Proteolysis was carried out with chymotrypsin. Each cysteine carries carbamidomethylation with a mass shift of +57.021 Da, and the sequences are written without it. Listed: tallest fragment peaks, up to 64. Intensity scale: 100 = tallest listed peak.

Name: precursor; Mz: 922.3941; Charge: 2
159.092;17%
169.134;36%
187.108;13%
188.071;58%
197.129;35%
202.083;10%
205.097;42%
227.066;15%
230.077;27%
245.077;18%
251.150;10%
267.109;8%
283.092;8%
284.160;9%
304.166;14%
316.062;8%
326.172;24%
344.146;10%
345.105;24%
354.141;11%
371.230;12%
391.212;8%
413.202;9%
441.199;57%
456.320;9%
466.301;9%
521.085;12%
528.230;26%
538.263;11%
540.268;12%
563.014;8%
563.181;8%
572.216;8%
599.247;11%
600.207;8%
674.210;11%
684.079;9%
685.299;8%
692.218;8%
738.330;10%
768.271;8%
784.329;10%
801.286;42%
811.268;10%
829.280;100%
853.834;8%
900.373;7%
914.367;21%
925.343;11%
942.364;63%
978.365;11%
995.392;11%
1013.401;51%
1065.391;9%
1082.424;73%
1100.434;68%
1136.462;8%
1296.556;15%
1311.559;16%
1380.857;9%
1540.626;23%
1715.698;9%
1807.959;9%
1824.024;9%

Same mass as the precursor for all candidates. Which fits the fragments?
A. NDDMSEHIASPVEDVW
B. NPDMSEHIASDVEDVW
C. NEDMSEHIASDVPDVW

It is A, NDDMSEHIASPVEDVW.

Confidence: near certain
Peak identities:
ion	m/z
immonium W	159.092
int PV-CO	169.134
int PV	197.129
a2	202.083
y1	205.097
int ED-H2O	227.066
b2	230.077
int ED	245.077
int HI	251.150
int EH	267.109
int SPV	284.160
y2	304.166
int PVE	326.172
int VED	344.146
b3	345.105
int SEH	354.141
int SPVE	413.202
int PVED	441.199
int PVEDV	540.268
b5	563.181
b11²⁺	599.247
b6-H2O	674.210
b6	692.218
a7	801.286
b7-H2O	811.268
b7	829.280
a8	914.367
b8-NH3	925.343
b8	942.364
b9-H2O	995.392
b9	1013.401
b10-H2O	1082.424
b10	1100.434
b12	1296.556
b14	1540.626